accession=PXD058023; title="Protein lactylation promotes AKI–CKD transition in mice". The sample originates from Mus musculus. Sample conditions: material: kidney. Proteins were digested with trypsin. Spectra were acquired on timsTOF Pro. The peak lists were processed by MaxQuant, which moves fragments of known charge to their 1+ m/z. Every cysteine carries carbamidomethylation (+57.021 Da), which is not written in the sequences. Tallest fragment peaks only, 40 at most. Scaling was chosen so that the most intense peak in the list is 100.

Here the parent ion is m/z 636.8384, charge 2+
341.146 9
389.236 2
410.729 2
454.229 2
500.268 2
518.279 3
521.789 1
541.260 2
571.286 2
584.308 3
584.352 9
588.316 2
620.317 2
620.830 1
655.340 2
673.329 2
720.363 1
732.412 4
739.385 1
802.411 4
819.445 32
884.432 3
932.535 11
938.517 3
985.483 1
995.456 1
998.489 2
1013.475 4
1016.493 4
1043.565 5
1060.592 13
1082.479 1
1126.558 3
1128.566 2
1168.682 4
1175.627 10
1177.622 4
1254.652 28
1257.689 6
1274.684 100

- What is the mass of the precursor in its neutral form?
  1271.662 Da, obtained as 2 × (m/z − 1.00728).

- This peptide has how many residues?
  10 amino acid residues.

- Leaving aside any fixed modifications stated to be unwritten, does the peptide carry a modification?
  Yes, the peptide has hydroxyisobutyrylation on K6.

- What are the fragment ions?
  819.445 y6; 1060.592 y8; 932.535 y7; 1175.627 y9; 341.146 b3; 1043.565 y8-NH3; 732.412 y5; 1013.475 b8; 802.411 y6-NH3; 518.279 y4; 884.432 b7; 1126.558 b9; 541.260 b5; 454.229 b4; 389.236 y3; 588.316 y9++; 500.268 y4-H2O; 521.789 y8-H2O++; 985.483 a8; 995.456 b8-H2O

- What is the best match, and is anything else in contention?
  PDQLSK(hib)EELK (0.90)

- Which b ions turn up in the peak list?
  b3, b4, b5, b7, b8 and b9.

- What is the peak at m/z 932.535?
  That peak, m/z 932.535, is y7: the last 7 residues (LSKEELK), charge 1+.

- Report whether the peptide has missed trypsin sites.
  None.